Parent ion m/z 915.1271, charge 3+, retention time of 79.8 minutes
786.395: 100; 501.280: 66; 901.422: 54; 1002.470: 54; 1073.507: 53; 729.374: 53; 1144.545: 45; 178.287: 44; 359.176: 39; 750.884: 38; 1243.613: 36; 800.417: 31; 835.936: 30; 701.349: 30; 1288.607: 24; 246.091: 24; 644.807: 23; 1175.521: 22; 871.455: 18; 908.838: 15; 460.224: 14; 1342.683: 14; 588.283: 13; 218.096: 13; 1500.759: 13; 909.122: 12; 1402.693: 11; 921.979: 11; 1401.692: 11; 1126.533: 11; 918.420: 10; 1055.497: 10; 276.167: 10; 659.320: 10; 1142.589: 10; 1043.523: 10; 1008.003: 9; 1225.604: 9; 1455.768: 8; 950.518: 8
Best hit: unassigned

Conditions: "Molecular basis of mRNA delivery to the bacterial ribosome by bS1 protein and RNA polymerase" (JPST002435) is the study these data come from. The origin of the sample is Escherichia coli. Sample details: fraction: peptide SEC fraction 6. The sample was digested using trypsin. Mass spectrometer Orbitrap Fusion Lumos, fragmentation HCD.